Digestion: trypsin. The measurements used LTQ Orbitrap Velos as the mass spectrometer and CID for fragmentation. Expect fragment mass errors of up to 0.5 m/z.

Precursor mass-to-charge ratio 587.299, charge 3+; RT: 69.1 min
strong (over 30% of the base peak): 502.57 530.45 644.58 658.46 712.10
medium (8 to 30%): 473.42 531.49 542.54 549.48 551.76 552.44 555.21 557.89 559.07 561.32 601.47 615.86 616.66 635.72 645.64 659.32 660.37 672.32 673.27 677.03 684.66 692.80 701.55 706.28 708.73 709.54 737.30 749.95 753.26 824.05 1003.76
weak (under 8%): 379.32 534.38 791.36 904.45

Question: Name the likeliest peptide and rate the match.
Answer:
* M[Oxidation]YEHDVIVVGAGGAGLR	0.99

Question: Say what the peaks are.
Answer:
* 530.45 = y6
* 644.58 = b12++
* 658.46 = y8
* 502.57 = b8++
* 708.73 = b14++
* 551.76 = b9++
* 673.27 = b13++
* 659.32 = y8 iso1
* 473.42 = y5
* 1003.76 = b8
* 737.30 = b15++
* 531.49 = y6 iso1
* 615.86 = b11++
* 601.47 = y7
* 379.32 = y9++
* 904.45 = b7
* 791.36 = b6

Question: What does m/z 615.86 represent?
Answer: m/z: 615.86 | Ion: b11++ | Description: the first 11 residues (MYEHDVIVVGA), charge 2+

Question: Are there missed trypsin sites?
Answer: No.

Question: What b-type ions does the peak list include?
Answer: b6, b7, b8, b9, b11, b12, b13, b14 and b15.

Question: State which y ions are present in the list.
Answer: y5, y6, y7, y8 and y9.